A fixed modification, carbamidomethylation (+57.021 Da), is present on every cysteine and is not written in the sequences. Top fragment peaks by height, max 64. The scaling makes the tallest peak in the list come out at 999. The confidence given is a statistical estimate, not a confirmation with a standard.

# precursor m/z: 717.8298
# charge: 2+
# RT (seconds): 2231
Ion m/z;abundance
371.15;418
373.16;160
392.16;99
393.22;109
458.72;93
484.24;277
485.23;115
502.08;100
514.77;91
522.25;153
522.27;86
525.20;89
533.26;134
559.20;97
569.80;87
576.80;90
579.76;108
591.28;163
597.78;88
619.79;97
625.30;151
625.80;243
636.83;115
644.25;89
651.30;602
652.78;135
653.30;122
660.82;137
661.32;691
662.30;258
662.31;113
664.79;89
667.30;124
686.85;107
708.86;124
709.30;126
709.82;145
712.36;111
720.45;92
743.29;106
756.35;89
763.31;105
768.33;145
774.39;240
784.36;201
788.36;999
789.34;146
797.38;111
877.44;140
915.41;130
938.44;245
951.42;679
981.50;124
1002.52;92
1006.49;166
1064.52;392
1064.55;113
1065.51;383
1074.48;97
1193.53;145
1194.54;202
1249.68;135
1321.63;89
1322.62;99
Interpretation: (ac)-AQELYHEEFAR (99%)
Modified residues: acetylation on the N-terminus; Elemental formula: C64H91N17O21; Precursor mass error: -8.7 ppm; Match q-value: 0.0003; Measured neutral mass: 1433.645 Da
Peak assignments:
371.15,b3
393.22,y3
484.24,b4
522.27,y4
651.30,y5
661.32,y10²⁺
784.36,b6
788.36,y6
951.42,y7
1064.52,y8
1193.53,y9
1194.54,y9 13C
1321.63,y10
1322.62,y10 13C

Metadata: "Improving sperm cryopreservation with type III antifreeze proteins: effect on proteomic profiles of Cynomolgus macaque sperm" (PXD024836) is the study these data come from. Recorded for this sample: organism: Macaca fascicularis; material: sperm. Digest: trypsin. Spectrometer: timsTOF Pro.